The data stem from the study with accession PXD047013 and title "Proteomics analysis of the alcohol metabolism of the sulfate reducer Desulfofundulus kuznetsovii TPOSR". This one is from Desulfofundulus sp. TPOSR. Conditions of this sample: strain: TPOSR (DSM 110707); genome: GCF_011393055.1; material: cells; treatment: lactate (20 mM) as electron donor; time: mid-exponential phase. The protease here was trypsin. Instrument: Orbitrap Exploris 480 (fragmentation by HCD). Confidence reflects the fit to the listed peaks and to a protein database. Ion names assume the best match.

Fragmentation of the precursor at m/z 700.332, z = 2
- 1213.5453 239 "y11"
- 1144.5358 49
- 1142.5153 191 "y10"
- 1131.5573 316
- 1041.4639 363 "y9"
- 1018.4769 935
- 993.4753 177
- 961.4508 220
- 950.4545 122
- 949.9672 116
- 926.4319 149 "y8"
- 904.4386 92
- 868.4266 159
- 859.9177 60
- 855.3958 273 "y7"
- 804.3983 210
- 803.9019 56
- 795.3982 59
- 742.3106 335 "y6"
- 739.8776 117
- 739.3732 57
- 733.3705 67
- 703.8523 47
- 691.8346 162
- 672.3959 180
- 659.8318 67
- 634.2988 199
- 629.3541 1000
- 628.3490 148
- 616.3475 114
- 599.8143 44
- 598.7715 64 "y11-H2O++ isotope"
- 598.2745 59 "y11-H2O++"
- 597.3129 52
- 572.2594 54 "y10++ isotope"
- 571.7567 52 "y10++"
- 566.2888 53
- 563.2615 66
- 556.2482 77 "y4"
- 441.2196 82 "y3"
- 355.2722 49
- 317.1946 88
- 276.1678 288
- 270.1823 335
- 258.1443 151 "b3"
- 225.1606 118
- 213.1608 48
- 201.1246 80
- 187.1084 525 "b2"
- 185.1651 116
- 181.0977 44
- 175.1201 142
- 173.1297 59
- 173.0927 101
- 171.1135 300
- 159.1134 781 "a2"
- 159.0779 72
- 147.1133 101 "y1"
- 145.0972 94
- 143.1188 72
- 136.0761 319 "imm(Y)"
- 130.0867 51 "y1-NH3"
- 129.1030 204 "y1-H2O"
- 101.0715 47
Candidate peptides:
  SVATN[+0.9840]ALGEDYMK - 0.90
Chemical formula: C59H94N14O23S; Calculated monoisotopic mass: 1398.6337 Da; Matched intensity: 37%; Bond coverage: 9 of 12; From protein: Adenylylsulfate reductase subunit A (SAMN02745219_03058, A0A1M6L506); Location: 267-279